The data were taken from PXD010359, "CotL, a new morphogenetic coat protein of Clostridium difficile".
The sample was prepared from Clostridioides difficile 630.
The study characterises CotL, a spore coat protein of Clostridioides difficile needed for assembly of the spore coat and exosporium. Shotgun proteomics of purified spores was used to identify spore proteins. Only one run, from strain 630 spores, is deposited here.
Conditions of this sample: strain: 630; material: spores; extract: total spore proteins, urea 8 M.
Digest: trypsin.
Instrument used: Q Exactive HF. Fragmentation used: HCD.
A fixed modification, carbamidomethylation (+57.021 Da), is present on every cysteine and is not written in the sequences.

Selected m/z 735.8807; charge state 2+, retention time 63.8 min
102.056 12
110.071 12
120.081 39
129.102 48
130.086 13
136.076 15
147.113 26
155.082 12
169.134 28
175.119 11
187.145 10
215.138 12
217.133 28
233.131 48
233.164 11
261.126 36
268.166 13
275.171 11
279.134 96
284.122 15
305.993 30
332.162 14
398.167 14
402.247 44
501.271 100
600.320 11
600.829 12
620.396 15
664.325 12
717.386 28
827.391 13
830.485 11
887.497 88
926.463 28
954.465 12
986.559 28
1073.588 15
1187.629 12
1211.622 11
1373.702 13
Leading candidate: PGENSVGLSIDGIGR
P(correct): 0.99
Mods: none
Theoretical neutral mass: 1469.7474 Da
Explained intensity: 30%
From protein: phosphoribosylaminoimidazolesuccinocarboxamide synthase (CD630_04890, Q188T0)
Cleavage: one end was not made by the enzyme
Fragment matches:
102.056 12 imm(E)
110.071 12 n/a
120.081 39 n/a
129.102 48 n/a
130.086 13 n/a
136.076 15 n/a
147.113 26 n/a
155.082 12 b_2+
169.134 28 n/a
175.119 11 y_1+
187.145 10 n/a
215.138 12 n/a
217.133 28 n/a
233.131 48 n/a
233.164 11 n/a
261.126 36 n/a
268.166 13 n/a
275.171 11 n/a
279.134 96 n/a
284.122 15 b_3+
305.993 30 n/a
332.162 14 n/a
398.167 14 b_4+
402.247 44 y_4+
501.271 100 n/a
600.320 11 n/a
600.829 12 n/a
620.396 15 n/a
664.325 12 n/a
717.386 28 y_7+
827.391 13 n/a
830.485 11 y_8+
887.497 88 y_9+
926.463 28 n/a
954.465 12 n/a
986.559 28 y_10+
1073.588 15 y_11+
1187.629 12 y_12+
1211.622 11 n/a
1373.702 13 y_14+